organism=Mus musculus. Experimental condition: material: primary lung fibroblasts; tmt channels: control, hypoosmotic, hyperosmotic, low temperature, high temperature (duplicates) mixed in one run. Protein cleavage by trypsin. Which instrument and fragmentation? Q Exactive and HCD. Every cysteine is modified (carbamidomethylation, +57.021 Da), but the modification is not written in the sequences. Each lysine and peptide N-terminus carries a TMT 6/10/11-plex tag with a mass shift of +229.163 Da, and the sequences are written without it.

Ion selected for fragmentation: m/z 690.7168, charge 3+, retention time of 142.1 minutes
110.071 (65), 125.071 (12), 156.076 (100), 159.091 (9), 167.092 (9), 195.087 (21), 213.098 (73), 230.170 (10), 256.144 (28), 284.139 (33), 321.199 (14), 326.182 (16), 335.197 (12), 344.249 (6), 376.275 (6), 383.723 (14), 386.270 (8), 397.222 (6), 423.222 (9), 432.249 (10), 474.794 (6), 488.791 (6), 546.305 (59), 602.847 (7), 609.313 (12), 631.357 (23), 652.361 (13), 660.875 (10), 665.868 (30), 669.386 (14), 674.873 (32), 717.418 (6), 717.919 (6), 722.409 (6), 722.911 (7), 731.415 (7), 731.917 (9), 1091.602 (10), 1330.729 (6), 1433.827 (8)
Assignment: RPGEPPLDLGSIPWLGH - secure
Formula: C93[13C]4H149N24[15N]O25
Explained intensity: 87%
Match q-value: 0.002
From protein: Prostacyclin synthase (Ptgis, O35074)
Residues: 27-43
Observed mass: 2069.129 Da
Peptide ends: one end was not made by the enzyme
Stretches of unproven order: P2-E4, P13-W14
Identified fragments: 156.076 [y1], 213.098 [y2], 326.182 [y3], 609.313 [y5], 386.270 [b1], 669.386 [b4], 335.197 [b4(2+)], 383.723 [b5(2+)], 432.249 [b6(2+)], 488.791 [b7(2+)], 1091.602 [b8], 546.305 [b8(2+)], 602.847 [b9(2+)], 631.357 [b10(2+)], 674.873 [b11(2+)], 731.415 [b12(2+)], 195.087 [y2-H2O], 652.361 [b4-NH3], 1330.729 [b11-H2O], 665.868 [b11-H2O(2+)], 256.144 [internal-PW-CO], 284.139 [internal-PW], 397.222 [internal-IPW], 423.222 [internal-PPLD], 110.071 [H immonium], 159.091 [W immonium], 230.170 [tag ion], 731.917 [b12(2+) M+1]